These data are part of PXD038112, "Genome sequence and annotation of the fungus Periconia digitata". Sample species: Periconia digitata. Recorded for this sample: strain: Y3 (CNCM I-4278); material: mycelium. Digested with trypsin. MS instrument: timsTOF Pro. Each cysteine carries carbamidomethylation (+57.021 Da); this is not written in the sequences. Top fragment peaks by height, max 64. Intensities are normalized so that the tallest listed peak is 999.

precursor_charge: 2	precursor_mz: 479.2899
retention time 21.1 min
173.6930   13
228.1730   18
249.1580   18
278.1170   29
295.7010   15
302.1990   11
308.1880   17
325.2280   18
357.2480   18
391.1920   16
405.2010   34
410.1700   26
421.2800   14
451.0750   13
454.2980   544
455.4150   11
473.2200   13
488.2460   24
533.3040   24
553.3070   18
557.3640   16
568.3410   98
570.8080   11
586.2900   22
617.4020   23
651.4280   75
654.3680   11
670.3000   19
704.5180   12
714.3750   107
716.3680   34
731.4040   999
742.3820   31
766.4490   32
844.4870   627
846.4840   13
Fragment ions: 357.2480 is y3 +PIK; 454.2980 is y4 +P; 568.3410 is y5 +N; 731.4040 is y6 +Y; 844.4870 is y7 +I; 714.3750 is y6-NH3; 391.1920 is internal-IYN; 488.2460 is internal-IYNP
Suggested sequence: IIYNPPIK - 99%
PTMs: none; Mass error: -4.4 ppm; Intensity explained: 80%; Bonds covered: 5 of 7; Protein: quinol--cytochrome-c reductase (PDIGIT_LOCUS14914, A0A9W4UUI3); Residues: 312-319; Precursor neutral mass: 956.565 Da